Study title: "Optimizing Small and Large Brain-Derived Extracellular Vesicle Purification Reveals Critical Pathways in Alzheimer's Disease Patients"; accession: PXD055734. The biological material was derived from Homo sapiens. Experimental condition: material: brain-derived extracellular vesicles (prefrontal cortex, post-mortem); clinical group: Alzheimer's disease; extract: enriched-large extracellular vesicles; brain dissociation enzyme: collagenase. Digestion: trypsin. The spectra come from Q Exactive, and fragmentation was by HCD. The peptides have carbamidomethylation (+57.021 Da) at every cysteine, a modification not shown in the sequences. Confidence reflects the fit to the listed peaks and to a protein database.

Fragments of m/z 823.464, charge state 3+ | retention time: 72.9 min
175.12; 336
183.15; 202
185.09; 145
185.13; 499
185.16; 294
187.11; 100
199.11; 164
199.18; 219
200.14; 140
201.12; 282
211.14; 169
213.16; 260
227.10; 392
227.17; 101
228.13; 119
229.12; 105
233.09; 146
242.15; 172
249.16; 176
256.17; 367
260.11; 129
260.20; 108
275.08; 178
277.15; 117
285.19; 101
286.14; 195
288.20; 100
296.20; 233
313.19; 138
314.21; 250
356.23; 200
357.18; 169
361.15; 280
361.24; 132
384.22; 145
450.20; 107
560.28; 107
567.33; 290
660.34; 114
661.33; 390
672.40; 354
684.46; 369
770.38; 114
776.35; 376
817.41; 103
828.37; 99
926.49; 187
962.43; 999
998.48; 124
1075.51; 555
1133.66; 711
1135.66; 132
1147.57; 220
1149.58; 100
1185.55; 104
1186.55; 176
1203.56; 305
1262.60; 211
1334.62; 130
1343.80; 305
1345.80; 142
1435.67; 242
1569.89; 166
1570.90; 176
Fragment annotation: 185.13: b2 | 242.15: int. AGL | 256.17: b3 | 260.20: y2 | 286.14: int. GLD | 313.19: int. AAGL | 356.23: a5 | 357.18: int. AGLD | 361.24: y3 | 384.22: b5 | 567.33: y10^2 | 660.34: int. PLPTNH | 672.40: y12^2 | 684.46: y6 | 1133.66: y10 | 1343.80: y12 | 1569.89: y14 | 1570.90: y14 M+1
Call: IAAAGLDVTSPEPLPTNHPLLTLK
Reliability: fairly confident
Formula: C112H186N28O34; Calculated monoisotopic mass: 2467.3686 Da; Cleavages seen: 9 of 23; Organism: Homo sapiens; Precursor neutral mass: 2467.370 Da
Likely co-fragmented peptide: LVTMQIWDTAGQER, charge 2, m/z 824.41; its peaks: 175.12: y1 | 213.16: b2 | 314.21: b3 | 560.28: y5 | 661.33: y6 | 776.35: y7 | 962.43: y8 | 1075.51: y9 | 1334.62: y11